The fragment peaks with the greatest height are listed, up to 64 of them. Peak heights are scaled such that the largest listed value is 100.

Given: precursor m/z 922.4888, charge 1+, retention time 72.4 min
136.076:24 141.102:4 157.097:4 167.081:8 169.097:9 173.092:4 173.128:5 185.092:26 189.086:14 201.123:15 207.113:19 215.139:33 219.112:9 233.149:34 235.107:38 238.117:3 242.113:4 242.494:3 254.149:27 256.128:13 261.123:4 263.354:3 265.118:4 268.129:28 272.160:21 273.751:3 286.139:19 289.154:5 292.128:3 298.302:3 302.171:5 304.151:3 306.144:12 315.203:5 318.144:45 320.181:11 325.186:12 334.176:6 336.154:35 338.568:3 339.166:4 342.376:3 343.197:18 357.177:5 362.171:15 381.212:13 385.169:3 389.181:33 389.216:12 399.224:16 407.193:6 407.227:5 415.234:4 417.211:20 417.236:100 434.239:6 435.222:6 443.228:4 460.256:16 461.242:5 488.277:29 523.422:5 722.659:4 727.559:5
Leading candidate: YATVAPSTL 0.99
Mods: none
Molecular formula: C42H67N9O14
Monoisotopic mass: 921.4807 Da
Mass error: +0.8 ppm
Protein: Protein FAM222B (FAM222B, Q8WU58)
Order not fixed by the main ion series: Y1-A2, T8-L9
Peak assignments:
y(4): 417.236
b(2): 235.107
b(3): 336.154
y(2): 233.149
y(2)-18: 215.139
y(5): 488.277
internal-PST-18: 268.129
internal-ATV-18: 254.149
immonium Y: 136.076
internal-ATV: 272.160
b(4)-18: 417.211
internal-PST: 286.139
a(2): 207.113
internal-ATVA: 343.197
y(4)-18: 399.224
internal-APS: 256.128
y(3): 320.181
b(4): 435.222
internal-APST: 357.177
a(4): 407.227
y(3)-18: 302.171
internal-APS-18: 238.117

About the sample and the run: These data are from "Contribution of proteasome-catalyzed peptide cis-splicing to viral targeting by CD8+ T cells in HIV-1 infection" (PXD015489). The sample under study is from Homo sapiens. Conditions of this sample: strain: CD4.221 HLA-C*03:03 transfectant; material: B cell line cells; treatment: HIV-1 NL4-3 infection; extract: HLA class I-bound peptides (W6/32 immunoprecipitation). Undigested sample; no protease applied. Note that the instrument was Orbitrap Fusion Lumos.